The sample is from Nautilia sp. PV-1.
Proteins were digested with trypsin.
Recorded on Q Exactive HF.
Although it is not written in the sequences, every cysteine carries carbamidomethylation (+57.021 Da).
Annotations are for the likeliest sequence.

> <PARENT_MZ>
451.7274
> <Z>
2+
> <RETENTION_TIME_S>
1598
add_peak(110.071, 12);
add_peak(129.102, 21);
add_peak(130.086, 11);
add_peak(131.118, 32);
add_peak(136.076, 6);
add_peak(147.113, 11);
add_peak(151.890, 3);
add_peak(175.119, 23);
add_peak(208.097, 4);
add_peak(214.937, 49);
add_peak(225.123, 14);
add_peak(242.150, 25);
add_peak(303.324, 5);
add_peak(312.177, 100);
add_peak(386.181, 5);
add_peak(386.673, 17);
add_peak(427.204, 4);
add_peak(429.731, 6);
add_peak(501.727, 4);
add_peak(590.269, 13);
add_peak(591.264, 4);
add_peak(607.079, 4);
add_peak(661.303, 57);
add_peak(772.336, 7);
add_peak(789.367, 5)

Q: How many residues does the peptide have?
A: Its length is 7 residues.

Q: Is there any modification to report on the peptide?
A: The answer is no.

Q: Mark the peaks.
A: 175.119 y1 +R, 312.177 y2 +H, 427.204 y3 +D, 590.269 y4 +Y, 661.303 y5 +A, 789.367 y6 +Q, 242.150 b2 +LQ, 772.336 y6-17, 386.181 y6-18^2, 386.673 y6-17^2, 225.123 b2-17, 110.071 Imm-H, 136.076 Imm-Y

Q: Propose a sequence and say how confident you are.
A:
  LQAYDHR (0.99)

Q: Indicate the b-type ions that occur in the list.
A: b2.

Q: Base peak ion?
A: Peak at m/z 312.177, assigned y2: the last 2 residues (HR), charge 1+.